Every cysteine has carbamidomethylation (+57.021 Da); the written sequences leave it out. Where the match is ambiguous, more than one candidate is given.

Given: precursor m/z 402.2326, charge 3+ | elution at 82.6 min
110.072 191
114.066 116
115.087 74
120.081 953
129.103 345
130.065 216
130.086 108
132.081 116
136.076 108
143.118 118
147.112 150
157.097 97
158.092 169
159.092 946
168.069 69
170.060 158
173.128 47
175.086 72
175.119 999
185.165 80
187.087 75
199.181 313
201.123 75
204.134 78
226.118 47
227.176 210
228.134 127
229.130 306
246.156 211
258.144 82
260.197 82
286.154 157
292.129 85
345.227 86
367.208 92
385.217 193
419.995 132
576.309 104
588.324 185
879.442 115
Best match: LLVSGFWGVAR [confident, 99%]
PTMs: none | Molecular formula: C58H89N15O13 | Theoretical neutral mass: 1203.6764 Da | Precursor mass error: -0.4 ppm | From protein: 7-dehydrocholesterol reductase (DHCR7, Q9UBM7) | Protein positions: 394-404 | Protein's organism: Homo sapiens | Observed mass: 1203.676 Da | Order not fixed by the main ion series: S4-F6, W7-G8
Peak annotations:
110.072 191 ?
114.066 116 ?
115.087 74 ?
120.081 953 F immonium
129.103 345 int GV-CO
130.065 216 ?
130.086 108 ?
132.081 116 ?
136.076 108 ?
143.118 118 ?
147.112 150 ?
157.097 97 int GV
158.092 169 y1-NH3
159.092 946 W immonium
168.069 69 ?
170.060 158 ?
173.128 47 ?
175.086 72 ?
175.119 999 y1
185.165 80 ?
187.087 75 ?
199.181 313 a2
201.123 75 ?
204.134 78 ?
226.118 47 ?
227.176 210 b2
228.134 127 int GVA
229.130 306 y2-NH3
246.156 211 y2
258.144 82 ?
260.197 82 ?
286.154 157 y5-NH3++
292.129 85 int SGF
345.227 86 y3
367.208 92 ?
385.217 193 y4-NH3
419.995 132 ?
576.309 104 ?
588.324 185 y5
879.442 115 y8

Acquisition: The sample was sourced from Homo sapiens. Recorded for this sample: material: liver tissue; method: LC-MS/MS, Q Exactive HF. Enzyme: trypsin. Ion dissociation was performed by HCD.